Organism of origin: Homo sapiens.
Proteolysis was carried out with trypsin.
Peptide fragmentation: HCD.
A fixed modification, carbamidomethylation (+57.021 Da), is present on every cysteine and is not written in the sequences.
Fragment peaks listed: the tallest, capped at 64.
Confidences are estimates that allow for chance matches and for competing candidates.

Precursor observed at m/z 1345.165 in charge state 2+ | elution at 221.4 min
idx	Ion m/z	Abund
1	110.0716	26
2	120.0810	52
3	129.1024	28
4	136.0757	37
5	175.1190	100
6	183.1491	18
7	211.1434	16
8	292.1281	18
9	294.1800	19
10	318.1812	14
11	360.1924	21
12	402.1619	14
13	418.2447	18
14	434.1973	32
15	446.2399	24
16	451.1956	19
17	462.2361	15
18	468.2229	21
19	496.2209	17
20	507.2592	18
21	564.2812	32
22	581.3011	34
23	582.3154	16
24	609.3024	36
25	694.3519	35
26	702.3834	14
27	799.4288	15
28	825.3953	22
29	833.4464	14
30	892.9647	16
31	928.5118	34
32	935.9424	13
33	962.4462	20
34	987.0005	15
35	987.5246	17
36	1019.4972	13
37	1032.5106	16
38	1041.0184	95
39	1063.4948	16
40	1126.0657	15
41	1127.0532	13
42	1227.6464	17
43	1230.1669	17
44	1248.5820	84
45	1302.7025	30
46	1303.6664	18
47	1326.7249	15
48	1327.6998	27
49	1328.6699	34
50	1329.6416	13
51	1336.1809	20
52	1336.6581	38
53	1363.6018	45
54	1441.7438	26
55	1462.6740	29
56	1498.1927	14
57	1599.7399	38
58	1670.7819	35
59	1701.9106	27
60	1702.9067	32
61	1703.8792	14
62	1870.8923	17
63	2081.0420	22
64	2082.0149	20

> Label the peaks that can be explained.
175.1190  y1
1041.0184  y19²⁺
1248.5820  y11
120.0810  immonium F
1363.6018  y12
1336.6581  parent-NH3²⁺
1599.7399  y14
136.0757  immonium Y
609.3024  b6
1670.7819  y15
694.3519  y6
434.1973  y4
1462.6740  y13
110.0716  immonium H
1441.7438  b14
825.3953  y7
2081.0420  y19
468.2229  a5
1336.1809  parent-H2O²⁺
962.4462  y8
292.1281  b3
183.1491  internal LP-CO
1227.6464  b12
1870.8923  y17
496.2209  b5
1032.5106  y19-NH3²⁺
211.1434  internal LP
1063.4948  y9
1326.7249  b13
1126.0657  y21²⁺
318.1812  internal FGL
402.1619  internal DGQT
935.9424  y17²⁺

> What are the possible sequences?
YGAFGLPITVAHVDGQTHMLFGSDR
Confidence in the match: confident, 99%
Other contenders: none